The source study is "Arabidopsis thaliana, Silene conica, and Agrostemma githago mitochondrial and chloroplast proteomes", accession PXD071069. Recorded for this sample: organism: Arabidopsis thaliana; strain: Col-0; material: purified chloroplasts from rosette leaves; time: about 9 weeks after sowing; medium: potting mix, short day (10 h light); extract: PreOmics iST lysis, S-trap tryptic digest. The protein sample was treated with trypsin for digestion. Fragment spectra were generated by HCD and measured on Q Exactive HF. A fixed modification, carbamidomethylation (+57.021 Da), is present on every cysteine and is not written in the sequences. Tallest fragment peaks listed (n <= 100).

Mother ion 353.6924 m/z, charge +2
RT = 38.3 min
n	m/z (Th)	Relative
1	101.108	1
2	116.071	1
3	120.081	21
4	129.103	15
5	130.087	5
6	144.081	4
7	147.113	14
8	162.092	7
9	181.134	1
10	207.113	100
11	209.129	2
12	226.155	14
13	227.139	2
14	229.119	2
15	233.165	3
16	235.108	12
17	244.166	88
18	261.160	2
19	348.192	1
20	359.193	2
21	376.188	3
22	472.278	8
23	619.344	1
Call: SLASSNK
Estimated confidence: strong
Chemical formula: C28H51N9O12 | Calculated mass: 705.3657 Da | Matched intensity: 42% | Backbone bonds with an ion: 4 of 6 | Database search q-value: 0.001 | Protein: 3-isopropylmalate dehydratase small subunit 3 (SSU3, Q9LYT7) | Residues: 15-21 | Neutral mass: 705.370 Da
Assignments: {"147.113": "y1", "261.160": "y2", "348.192": "y3", "619.344": "y6", "359.193": "b4", "129.103": "y1-H2O", "130.087": "y1-NH3", "244.166": "a3", "101.108": "imm K"}